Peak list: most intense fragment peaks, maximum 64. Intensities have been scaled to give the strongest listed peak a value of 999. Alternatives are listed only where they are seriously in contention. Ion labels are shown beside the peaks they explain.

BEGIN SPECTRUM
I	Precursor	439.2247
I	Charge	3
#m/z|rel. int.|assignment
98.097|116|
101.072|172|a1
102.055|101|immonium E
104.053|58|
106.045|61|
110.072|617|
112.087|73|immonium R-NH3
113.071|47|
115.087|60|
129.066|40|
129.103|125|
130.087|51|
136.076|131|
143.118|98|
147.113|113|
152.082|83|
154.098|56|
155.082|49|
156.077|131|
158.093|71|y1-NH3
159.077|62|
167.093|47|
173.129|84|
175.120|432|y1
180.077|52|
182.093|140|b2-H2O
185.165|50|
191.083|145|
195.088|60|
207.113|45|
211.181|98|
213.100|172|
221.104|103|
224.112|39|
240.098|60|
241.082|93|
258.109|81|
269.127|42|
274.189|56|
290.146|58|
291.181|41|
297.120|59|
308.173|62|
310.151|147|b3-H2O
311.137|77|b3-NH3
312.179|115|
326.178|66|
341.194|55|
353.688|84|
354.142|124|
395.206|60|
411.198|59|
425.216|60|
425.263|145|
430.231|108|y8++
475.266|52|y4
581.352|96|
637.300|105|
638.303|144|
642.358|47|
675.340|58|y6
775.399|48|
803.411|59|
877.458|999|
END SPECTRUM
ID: QAQEAIAEQATR
Conf.: 0.90
Mods: none | Formula: C53H90N18O21 | Precursor mass error: -0.4 ppm | Explained intensity: 20% | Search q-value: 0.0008 | Protein: Small ribosomal subunit protein uS2 (rpsB, A0ABY3Z2H7) | Protein positions: 75-86 | Organism: Streptomyces rimosus | Observed mass: 1314.652 Da | Order not fixed by the main ion series: Q1-E4, A5-I6, A7-E8, Q9-T11

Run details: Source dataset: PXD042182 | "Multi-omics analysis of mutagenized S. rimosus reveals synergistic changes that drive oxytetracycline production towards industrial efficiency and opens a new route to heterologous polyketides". This sample is of Streptomyces rimosus subsp. rimosus origin. The protein sample was treated with trypsin for digestion. The data come from Q Exactive HF. Fragment m/z values are singly charged equivalents where a charge could be assigned, and as recorded otherwise.